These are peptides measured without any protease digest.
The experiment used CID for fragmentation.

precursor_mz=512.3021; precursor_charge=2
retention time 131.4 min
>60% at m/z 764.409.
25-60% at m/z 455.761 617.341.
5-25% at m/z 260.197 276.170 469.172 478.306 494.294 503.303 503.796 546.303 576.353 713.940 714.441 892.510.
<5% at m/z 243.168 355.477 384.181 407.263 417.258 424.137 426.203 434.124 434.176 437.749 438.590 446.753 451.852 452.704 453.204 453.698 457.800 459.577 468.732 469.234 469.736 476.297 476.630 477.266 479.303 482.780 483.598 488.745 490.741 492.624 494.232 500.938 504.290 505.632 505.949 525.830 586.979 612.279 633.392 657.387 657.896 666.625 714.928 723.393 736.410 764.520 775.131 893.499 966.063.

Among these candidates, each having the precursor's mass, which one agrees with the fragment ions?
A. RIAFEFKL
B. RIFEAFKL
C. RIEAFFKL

B; RIFEAFKL.

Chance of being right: 0.98
Fragment assignments:
ion	m/z
y(2)-NH3	243.17
y(2)	260.20
int. FK	276.17
y(3)	407.26
b(3)	417.26
b(7)-H2O++	437.75
b(7)++	446.75
y(4)	478.31
precursor-H2O++	503.30
precursor-NH3++	503.80
b(4)	546.30
b(5)	617.34
y(6)-H2O	736.41
b(6)	764.41
b(7)	892.51